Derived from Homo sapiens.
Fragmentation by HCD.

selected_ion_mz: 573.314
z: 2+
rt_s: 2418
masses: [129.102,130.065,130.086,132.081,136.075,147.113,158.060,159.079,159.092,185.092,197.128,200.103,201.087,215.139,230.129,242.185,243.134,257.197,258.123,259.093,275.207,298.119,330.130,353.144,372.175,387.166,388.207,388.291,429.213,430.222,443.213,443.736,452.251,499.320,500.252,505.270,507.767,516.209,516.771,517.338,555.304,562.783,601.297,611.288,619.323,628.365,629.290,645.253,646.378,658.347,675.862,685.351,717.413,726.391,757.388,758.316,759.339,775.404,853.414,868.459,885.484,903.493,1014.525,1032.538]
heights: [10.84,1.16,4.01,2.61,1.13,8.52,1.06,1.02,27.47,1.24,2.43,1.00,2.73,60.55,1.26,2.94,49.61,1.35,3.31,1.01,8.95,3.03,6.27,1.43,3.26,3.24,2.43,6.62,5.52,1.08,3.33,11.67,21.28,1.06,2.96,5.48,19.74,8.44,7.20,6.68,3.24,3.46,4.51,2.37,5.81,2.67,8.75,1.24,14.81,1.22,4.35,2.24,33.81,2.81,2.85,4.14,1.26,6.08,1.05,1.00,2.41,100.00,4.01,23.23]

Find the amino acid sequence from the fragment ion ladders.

With a charge of 2+, the precursor at m/z 573.314 amounts to 1144.613 Da as a neutral molecule.

Take water plus a proton (19.018) as the start and read the y series from the C-terminus:
y1 147.113: +128.095 = K
y2 275.207: +128.094 = K
y3 388.291: +113.084 = L/I
y4 517.338: +129.047 = E
y5 646.378: +129.040 = E
y6 717.413: +71.035 = A
y7 903.493: +186.080 = W
y8 1032.538: +129.045 = E
Gap from the last y ion to MH+: 113.08 = L/I

The b ions, taken from the N-terminus, build up from a proton (1.007):
b2 243.134: +242.127 = a gap (could be E + L/I, or K + N, in either order)
b3 429.213: +186.079 = W
b4 500.252: +71.039 = A
b5 629.290: +129.038 = E

IEWAEEIKK, calculated mass 1144.613 Da, is the peptide that was matched. Telling L from I takes more than these masses.

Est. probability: 0.99
Labelled peaks:
m/z 903.493: y7
m/z 215.139: a2
m/z 243.134: b2
m/z 717.413: y6
m/z 159.092: imm(W)
m/z 1032.538: y8
m/z 452.251: y7^2
m/z 507.767: y8-H2O^2
m/z 646.378: y5
m/z 443.736: y7-NH3^2
m/z 129.102: y1-H2O
m/z 275.207: y2
m/z 629.290: b5
m/z 147.113: y1
m/z 516.209: EWAE internal
m/z 516.771: y8^2
m/z 517.338: y4
m/z 388.291: y3
m/z 330.130: AEE internal
m/z 429.213: b3
m/z 601.297: a5
m/z 130.086: y1-NH3
m/z 1014.525: y8-H2O
m/z 443.213: AEEI internal
m/z 258.123: WA internal
m/z 372.175: EEI internal
m/z 387.166: EWA internal
m/z 500.252: b4
m/z 242.185: IK internal
m/z 201.087: AE internal
m/z 628.365: y5-H2O
m/z 885.484: y7-H2O
m/z 611.288: b5-H2O
m/z 257.197: y2-H2O
m/z 230.129: WA-CO internal
m/z 499.320: y4-H2O
m/z 853.414: b7-H2O
m/z 259.093: EE internal